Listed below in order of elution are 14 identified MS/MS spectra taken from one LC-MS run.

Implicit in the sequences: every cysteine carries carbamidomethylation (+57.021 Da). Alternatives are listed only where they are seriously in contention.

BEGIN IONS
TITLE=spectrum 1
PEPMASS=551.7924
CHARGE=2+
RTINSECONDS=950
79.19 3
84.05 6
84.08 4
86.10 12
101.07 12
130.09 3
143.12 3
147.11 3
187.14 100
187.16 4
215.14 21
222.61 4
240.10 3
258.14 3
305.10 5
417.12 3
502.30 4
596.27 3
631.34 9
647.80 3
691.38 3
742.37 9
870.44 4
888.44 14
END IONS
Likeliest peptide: TLEQENLQK (prob. 99%)
Modifications: none; Theoretical neutral mass: 1101.5666 Da; Error: +3.3 ppm; Backbone bonds with an ion: 4 of 8; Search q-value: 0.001; Precursor neutral mass: 1101.570 Da
Labelled peaks: 187.14 is a2; 215.14 is b2; 888.44 is y7; 86.10 is imm(L/I); 101.07 is imm(Q); 631.34 is y5; 742.37 is y6-17; 84.05 is imm(E-18); 84.08 is imm(K-17); 502.30 is y4; 870.44 is y7-18; 130.09 is y1-17; 258.14 is y2-17; 147.11 is y1

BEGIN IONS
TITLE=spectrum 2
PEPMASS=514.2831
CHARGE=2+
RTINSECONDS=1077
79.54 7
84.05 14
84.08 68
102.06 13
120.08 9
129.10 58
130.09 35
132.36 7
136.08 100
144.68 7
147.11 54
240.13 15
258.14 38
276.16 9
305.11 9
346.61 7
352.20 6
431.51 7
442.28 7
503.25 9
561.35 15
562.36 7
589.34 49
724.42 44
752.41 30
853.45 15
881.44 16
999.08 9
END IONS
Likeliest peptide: RVVSFYEK (prob. 95%)
Modifications: none; Theoretical neutral mass: 1026.5498 Da; Error: +1.8 ppm; Backbone bonds with an ion: 4 of 7; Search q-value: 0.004; Precursor neutral mass: 1026.552 Da
Labelled peaks: 136.08 is imm(Y); 84.08 is imm(K-17); 129.10 is y1-18; 147.11 is y1; 589.34 is b5; 724.42 is a6; 258.14 is y2-18; 130.09 is y1-17; 752.41 is b6; 881.44 is b7; 561.35 is a5; 853.45 is y7-18; 84.05 is imm(E-18); 102.06 is imm(E); 276.16 is y2; 120.08 is imm(F); 442.28 is b4

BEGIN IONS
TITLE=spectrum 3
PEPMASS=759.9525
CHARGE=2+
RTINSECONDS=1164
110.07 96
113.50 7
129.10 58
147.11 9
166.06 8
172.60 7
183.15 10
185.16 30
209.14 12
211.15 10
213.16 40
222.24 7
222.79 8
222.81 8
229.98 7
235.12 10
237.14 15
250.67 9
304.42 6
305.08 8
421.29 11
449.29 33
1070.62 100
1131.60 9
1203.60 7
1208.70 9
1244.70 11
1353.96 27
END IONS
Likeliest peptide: VIVHPLNTEGALKK (prob. 90%)
Modifications: none; Theoretical neutral mass: 1517.8930 Da; Error: -1.7 ppm; Backbone bonds with an ion: 4 of 13; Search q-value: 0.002; Precursor neutral mass: 1517.890 Da
Labelled peaks: 1070.62 is y10; 110.07 is imm(H); 129.10 is y1-18; 213.16 is b2; 449.29 is b4; 185.16 is a2; 237.14 is int(VH); 209.14 is int(VH-28); 421.29 is a4; 1244.70 is b12; 183.15 is int(PL-28); 235.12 is int(HP); 211.15 is int(PL); 147.11 is y1

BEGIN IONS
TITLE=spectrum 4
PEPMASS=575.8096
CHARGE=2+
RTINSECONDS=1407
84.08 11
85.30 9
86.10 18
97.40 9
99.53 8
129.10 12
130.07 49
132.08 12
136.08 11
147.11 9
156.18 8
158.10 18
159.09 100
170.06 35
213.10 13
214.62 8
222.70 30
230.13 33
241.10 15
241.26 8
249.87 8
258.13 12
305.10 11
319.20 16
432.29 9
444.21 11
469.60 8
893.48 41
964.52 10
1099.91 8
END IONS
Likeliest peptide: WASSTSVITAK (prob. 99%)
Modifications: none; Theoretical neutral mass: 1149.6030 Da; Error: +1.4 ppm; Backbone bonds with an ion: 5 of 10; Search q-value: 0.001; Precursor neutral mass: 1149.605 Da
Labelled peaks: 159.09 is imm(W); 893.48 is y9; 230.13 is a2; 86.10 is imm(L/I); 319.20 is y3; 129.10 is y1-18; 258.13 is b2; 84.08 is imm(K-17); 964.52 is y10; 432.29 is y4; 147.11 is y1

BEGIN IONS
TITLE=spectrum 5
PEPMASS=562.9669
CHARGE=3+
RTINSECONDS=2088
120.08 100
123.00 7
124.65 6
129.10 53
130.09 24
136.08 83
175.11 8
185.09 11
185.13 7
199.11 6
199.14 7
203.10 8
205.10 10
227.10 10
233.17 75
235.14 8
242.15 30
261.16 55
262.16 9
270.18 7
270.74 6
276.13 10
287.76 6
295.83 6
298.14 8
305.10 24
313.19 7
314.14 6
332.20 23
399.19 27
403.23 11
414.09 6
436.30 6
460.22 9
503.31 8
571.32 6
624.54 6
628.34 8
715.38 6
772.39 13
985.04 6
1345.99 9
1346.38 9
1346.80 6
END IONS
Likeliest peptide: FIAAVVAENGSGPNVNK (prob. 90%)
Modifications: none; Theoretical neutral mass: 1685.8737 Da; Error: +3.1 ppm; Backbone bonds with an ion: 7 of 16; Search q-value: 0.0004; Precursor neutral mass: 1685.879 Da
Labelled peaks: 120.08 is imm(F); 233.17 is a2; 261.16 is b2; 129.10 is y1-18; 242.15 is int(AAV); 130.09 is y1-17; 332.20 is b3; 772.39 is y8; 403.23 is b4; 628.34 is y6; 270.18 is int(AVV); 199.14 is int(VV); 185.13 is int(IA); 571.32 is y5; 715.38 is y7

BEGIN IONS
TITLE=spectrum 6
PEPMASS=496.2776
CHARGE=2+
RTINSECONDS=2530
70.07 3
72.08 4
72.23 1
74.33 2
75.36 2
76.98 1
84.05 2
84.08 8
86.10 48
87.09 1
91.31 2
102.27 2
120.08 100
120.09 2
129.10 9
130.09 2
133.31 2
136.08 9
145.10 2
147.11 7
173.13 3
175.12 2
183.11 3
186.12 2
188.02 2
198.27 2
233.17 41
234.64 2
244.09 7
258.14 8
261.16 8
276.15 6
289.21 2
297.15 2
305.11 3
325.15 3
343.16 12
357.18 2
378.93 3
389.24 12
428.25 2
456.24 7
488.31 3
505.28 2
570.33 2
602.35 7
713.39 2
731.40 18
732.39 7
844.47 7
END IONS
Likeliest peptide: FLENVLEK (prob. 99%)
Modifications: none; Theoretical neutral mass: 990.5386 Da; Error: +2.1 ppm; Backbone bonds with an ion: 7 of 7; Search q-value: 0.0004; Precursor neutral mass: 990.541 Da
Labelled peaks: 120.08 is imm(F); 86.10 is imm(L/I); 233.17 is a2; 731.40 is y6; 343.16 is int(ENV); 389.24 is y3; 129.10 is y1-18; 84.08 is imm(K-17); 261.16 is b2; 258.14 is y2-18; 147.11 is y1; 456.24 is int(LENV); 844.47 is y7; 244.09 is int(EN); 602.35 is y5; 276.15 is y2; 72.08 is imm(V); 488.31 is y4; 325.15 is int(ENV-18); 357.18 is int(LEN); 130.09 is y1-17; 84.05 is imm(E-18); 713.39 is y6-18

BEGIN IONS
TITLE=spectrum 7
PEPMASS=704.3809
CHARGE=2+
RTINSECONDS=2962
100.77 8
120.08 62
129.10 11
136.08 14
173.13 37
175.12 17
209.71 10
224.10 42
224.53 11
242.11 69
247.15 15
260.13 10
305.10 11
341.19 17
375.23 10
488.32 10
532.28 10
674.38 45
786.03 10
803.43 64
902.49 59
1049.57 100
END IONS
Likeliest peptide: GTTVFVEGELSLR (prob. 99%)
Modifications: none; Theoretical neutral mass: 1406.7405 Da; Error: +4.8 ppm; Backbone bonds with an ion: 8 of 12; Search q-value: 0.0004; Precursor neutral mass: 1406.747 Da
Labelled peaks: 1049.57 is y9; 242.11 is b3-18; 803.43 is y7; 120.08 is imm(F); 902.49 is y8; 674.38 is y6; 175.12 is y1; 341.19 is b4-18; 247.15 is int(VF); 488.32 is y4; 260.13 is b3; 375.23 is y3

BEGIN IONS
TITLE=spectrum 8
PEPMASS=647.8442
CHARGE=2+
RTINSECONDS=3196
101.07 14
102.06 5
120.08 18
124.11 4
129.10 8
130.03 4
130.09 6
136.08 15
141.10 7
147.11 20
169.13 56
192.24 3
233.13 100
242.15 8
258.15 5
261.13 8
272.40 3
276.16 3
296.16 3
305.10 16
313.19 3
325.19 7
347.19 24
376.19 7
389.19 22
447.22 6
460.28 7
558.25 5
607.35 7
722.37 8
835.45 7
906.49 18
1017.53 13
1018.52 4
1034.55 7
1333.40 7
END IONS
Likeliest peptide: M[+15.9949]IQALDFIAEK (prob. 99%)
Modifications: oxidation on M1; Theoretical neutral mass: 1293.6639 Da; Error: +7.7 ppm; Backbone bonds with an ion: 9 of 10; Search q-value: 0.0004; Precursor neutral mass: 1293.674 Da
Labelled peaks: 233.13 is a2; 347.19 is y3; 389.19 is b3; 147.11 is y1; 906.49 is y8; 120.08 is imm(F); 101.07 is imm(Q); 1017.53 is y9-17; 261.13 is b2; 722.37 is y6; 242.15 is int(IQ); 129.10 is y1-18; 607.35 is y5; 325.19 is b3-64; 460.28 is y4; 835.45 is y7; 376.19 is int(LDF); 1034.55 is y9; 130.09 is y1-17; 447.22 is int(ALDF); 102.06 is imm(E); 258.15 is y2-18; 276.16 is y2; 313.19 is int(IQA)

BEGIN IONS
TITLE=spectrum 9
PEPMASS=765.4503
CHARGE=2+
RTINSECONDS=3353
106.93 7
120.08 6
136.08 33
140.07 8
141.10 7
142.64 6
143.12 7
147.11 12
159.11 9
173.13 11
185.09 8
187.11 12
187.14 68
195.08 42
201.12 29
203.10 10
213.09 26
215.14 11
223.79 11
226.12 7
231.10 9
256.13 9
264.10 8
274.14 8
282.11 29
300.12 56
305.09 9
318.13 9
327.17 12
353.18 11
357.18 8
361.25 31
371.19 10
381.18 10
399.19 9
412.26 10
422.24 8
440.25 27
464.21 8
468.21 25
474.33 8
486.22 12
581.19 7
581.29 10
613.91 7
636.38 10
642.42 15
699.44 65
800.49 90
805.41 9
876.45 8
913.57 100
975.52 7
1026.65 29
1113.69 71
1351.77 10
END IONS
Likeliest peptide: ETSVSIITGPAITLK (prob. 90%)
Modifications: none; Theoretical neutral mass: 1528.8712 Da; Error: +9.7 ppm; Backbone bonds with an ion: 11 of 14; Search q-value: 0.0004; Precursor neutral mass: 1528.886 Da
Labelled peaks: 913.57 is y9; 800.49 is y8; 1113.69 is y11; 187.14 is int(IT-28); 699.44 is y7; 300.12 is b3-18; 361.25 is y3; 201.12 is int(SI); 1026.65 is y10; 213.09 is b2-18; 642.42 is y6; 486.22 is b5-18; 187.11 is int(SV); 147.11 is y1; 327.17 is int(TGPA); 173.13 is int(SI-28); 215.14 is int(IT); 203.10 is a2; 231.10 is b2; 399.19 is b4-18; 318.13 is b3; 256.13 is int(TGP); 159.11 is int(SV-28); 474.33 is y4; 226.12 is int(GPA)

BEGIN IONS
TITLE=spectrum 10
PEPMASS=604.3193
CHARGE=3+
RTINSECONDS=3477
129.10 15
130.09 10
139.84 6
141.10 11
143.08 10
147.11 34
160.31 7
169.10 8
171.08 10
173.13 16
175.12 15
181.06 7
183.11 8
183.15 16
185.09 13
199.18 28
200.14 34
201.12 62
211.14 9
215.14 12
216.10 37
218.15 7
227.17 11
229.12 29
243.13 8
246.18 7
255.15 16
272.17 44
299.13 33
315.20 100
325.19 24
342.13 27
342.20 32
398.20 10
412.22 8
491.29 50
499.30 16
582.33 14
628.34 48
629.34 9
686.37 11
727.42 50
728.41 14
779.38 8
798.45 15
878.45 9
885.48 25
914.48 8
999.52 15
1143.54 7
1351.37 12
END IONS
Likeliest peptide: IIDIESPEDLEEIPAK (prob. 90%)
Modifications: none; Theoretical neutral mass: 1809.9248 Da; Error: +6.2 ppm; Backbone bonds with an ion: 7 of 15; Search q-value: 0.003; Precursor neutral mass: 1809.936 Da
Labelled peaks: 315.20 is y3; 201.12 is y2-17; 147.11 is y1; 200.14 is y2-18; 342.20 is b3; 199.18 is a2; 342.13 is int(PED); 129.10 is y1-18; 686.37 is y6; 227.17 is b2; 130.09 is y1-17; 914.48 is y8; 218.15 is y2
Further peaks fit a co-eluting peptide: NTTVLAPLNSAVENLPR (3+), giving 175.12 is y1; 216.10 is b2; 272.17 is y2; 499.30 is y4; 628.34 is y5; 798.45 is y7; 885.48 is y8; 999.52 is y9

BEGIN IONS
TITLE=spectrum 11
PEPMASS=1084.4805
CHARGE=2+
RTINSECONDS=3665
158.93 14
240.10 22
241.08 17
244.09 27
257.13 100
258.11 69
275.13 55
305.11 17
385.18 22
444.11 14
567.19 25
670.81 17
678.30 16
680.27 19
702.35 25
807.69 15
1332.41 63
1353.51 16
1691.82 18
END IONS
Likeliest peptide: CSTM[+15.9949]AILDAGDSDILADQQQ (prob. 90%)
Modifications: oxidation on M4; Theoretical neutral mass: 2166.9409 Da; Error: +2.6 ppm; Backbone bonds with an ion: 5 of 19; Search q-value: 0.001; Precursor neutral mass: 2166.946 Da
Labelled peaks: 257.13 is y2-18; 258.11 is y2-17; 275.13 is y2; 244.09 is int(DAG); 702.35 is y6; 567.19 is b5; 385.18 is y3-18; 680.27 is b6; 1353.51 is b13

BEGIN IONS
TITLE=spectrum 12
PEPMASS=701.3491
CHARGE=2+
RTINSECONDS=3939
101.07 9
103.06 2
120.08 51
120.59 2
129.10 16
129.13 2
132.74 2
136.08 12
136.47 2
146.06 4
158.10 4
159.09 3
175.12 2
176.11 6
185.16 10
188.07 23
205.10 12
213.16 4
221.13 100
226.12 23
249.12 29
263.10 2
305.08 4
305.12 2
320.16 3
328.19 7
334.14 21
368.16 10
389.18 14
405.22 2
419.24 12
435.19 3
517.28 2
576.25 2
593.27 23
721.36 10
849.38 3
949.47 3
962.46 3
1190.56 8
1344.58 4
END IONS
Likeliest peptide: TFADFVKPQYW (prob. 99%)
Modifications: none; Theoretical neutral mass: 1400.6765 Da; Error: +5.1 ppm; Backbone bonds with an ion: 7 of 10; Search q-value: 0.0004; Precursor neutral mass: 1400.684 Da
Labelled peaks: 221.13 is a2; 120.08 is imm(F); 249.12 is b2; 593.27 is y4; 226.12 is int(PQ); 334.14 is int(FAD); 389.18 is int(PQY); 136.08 is imm(Y); 205.10 is y1; 721.36 is y5; 368.16 is y2; 101.07 is imm(Q); 320.16 is b3; 435.19 is b4; 159.09 is imm(W); 405.22 is b7^2+; 517.28 is int(KPQY); 263.10 is int(DF); 576.25 is y4-17

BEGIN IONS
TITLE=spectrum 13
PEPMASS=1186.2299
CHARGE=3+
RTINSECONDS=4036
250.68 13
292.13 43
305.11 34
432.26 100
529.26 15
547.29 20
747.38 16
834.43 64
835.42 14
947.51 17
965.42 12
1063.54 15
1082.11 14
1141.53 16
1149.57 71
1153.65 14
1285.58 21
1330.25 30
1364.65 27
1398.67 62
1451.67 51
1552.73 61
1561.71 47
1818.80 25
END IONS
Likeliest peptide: VIAWQHYNESGIYQEWTSSQSDISSIDGLSR (prob. 90%)
Modifications: none; Theoretical neutral mass: 3555.6543 Da; Error: +3.8 ppm; Backbone bonds with an ion: 11 of 30; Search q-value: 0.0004; Precursor neutral mass: 3555.668 Da
Labelled peaks: 432.26 is y4; 1149.57 is y11; 834.43 is y8; 1398.67 is b12; 1552.73 is y15; 1451.67 is y14; 292.13 is int(YQ); 1364.65 is y13; 1285.58 is b11; 547.29 is y5; 947.51 is y9; 1141.53 is b9

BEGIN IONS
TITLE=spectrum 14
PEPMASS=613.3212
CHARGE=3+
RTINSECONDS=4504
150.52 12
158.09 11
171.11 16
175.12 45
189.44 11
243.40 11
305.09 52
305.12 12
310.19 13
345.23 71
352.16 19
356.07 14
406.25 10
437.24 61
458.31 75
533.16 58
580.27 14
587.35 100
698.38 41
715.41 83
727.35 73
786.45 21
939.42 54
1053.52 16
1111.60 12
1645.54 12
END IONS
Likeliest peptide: FDVDHLPDLAQELGIR (prob. 99%)
Modifications: none; Theoretical neutral mass: 1836.9370 Da; Error: +2.6 ppm; Backbone bonds with an ion: 8 of 15; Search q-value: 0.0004; Precursor neutral mass: 1836.942 Da
Labelled peaks: 587.35 is y5; 715.41 is y6; 458.31 is y4; 727.35 is b6; 345.23 is y3; 939.42 is b8; 175.12 is y1; 698.38 is y6-17; 786.45 is y7; 352.16 is int(VDH); 171.11 is int(LG); 1111.60 is y10; 158.09 is y1-17

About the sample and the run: Source organism: Sordaria macrospora. Experimental condition: genotype: wild type; medium: SWG medium. Proteolysis was carried out with trypsin. Which instrument and fragmentation? Q Exactive HF and HCD.